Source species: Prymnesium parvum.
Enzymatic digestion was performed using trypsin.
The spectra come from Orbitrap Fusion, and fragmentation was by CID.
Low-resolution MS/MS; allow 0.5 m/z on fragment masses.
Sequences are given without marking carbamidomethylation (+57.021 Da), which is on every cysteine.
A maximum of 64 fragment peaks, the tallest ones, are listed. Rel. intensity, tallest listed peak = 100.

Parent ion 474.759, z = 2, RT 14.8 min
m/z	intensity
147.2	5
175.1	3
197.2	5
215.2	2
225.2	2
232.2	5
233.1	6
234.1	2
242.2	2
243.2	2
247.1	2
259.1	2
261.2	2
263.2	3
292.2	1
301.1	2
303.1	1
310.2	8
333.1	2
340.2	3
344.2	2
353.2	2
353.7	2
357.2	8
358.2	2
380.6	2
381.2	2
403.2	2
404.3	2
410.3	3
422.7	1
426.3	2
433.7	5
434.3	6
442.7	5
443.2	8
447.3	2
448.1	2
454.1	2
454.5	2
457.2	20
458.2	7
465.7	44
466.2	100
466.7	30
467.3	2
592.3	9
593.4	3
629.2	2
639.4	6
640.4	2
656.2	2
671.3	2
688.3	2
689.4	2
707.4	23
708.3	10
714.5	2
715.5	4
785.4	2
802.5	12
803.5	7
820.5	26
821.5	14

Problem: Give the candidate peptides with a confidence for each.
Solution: KIDNPAYK
Confidence: 99%

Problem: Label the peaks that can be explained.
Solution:
147.2 y1
310.2 y2
381.2 y3
592.3 y5
707.4 y6
820.5 y7
242.2 b2
357.2 b3
639.4 b6
802.5 b7
225.2 b2-NH3
340.2 b3-NH3
466.2 prec-H2O++
358.2 b3 M+1
593.4 y5 M+1
640.4 b6 M+1
708.3 y6 M+1
821.5 y7 M+1